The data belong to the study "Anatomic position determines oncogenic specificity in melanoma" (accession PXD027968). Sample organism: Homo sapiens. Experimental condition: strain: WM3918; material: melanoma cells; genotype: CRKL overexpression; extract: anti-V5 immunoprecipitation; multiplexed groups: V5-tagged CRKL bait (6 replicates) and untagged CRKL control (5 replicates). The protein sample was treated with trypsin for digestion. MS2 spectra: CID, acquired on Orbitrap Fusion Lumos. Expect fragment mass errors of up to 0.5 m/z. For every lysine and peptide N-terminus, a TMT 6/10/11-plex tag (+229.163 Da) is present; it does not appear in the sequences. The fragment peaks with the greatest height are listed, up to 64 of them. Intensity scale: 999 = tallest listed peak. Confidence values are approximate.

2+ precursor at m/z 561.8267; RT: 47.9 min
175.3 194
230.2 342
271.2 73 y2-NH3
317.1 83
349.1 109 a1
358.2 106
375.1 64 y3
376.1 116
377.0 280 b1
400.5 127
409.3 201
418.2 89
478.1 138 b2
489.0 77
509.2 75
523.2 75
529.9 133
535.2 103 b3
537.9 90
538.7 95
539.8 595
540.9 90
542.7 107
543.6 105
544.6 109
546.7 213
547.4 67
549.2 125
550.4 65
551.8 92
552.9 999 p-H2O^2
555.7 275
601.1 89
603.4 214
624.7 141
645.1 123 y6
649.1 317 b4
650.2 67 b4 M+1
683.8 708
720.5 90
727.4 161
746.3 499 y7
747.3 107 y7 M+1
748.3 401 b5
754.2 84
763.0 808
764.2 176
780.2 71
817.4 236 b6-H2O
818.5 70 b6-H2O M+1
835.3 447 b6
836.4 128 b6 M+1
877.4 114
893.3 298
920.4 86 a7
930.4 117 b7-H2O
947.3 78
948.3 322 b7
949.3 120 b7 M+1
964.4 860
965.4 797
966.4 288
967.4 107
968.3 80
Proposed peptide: FTGNVSIR
Estimated confidence: 99%
PTMs: only the fixed ones | Chemical formula: C47[13C]4H84N13[15N]O14 | Calculated monoisotopic mass: 1121.6396 Da | Precursor error: -0.7 ppm | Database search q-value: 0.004 | Protein: Small ribosomal subunit protein uS17 (RPS11, P62280) | Protein positions: 62-69 | Precursor neutral mass: 1121.639 Da | Peptide ends: one end was not made by the enzyme | Residues the ladder does not order: none